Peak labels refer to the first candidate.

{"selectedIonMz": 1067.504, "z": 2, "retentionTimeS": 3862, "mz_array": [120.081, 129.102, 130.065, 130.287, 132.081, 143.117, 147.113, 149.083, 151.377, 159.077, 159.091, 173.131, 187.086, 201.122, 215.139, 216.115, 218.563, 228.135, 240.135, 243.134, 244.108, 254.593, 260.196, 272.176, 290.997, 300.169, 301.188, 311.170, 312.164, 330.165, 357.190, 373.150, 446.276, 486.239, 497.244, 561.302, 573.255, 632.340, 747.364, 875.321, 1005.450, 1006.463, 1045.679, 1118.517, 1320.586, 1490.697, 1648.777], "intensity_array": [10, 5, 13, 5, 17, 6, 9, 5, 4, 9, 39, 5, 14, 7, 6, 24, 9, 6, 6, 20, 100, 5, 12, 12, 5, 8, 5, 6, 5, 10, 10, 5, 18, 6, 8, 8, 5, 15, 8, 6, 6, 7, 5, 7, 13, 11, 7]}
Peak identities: {"y1 +K": 147.11, "y2 +I": 260.20, "y3 +W": 446.28, "y4 +D": 561.30, "y5 +A": 632.34, "y6 +D": 747.36, "y8 +EE": 1005.45, "y11 +SDI": 1320.59, "y13 +GI": 1490.70, "y15 +SA": 1648.78, "b2 +GW": 244.11, "b3 +L": 357.19, "b4 +E": 486.24, "y1-H2O": 129.10, "a2": 216.12, "int(SA)": 159.08, "int(IS)": 201.12, "int(LE-CO)": 215.14, "int(LE)": 243.13, "int(WL-CO)": 272.18, "int(WL)": 300.17, "int(LES)": 330.17, "int(ADW)": 373.15, "Imm-W": 159.09}
Matches:
* GWLESAGISDIEEDADWIK (high, 99%)
Mods: none
Theoretical neutral mass: 2132.9902 Da
Explained intensity: 69%
Bond coverage: 12 of 18
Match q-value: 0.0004
Precursor neutral mass: 2132.993 Da
Order not fixed by the main ion series: G1-W2, S5-A6, G7-I8, S9-I11

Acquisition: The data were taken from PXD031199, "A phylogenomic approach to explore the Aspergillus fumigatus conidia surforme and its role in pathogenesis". Enzyme: trypsin. Recorded on Q Exactive HF.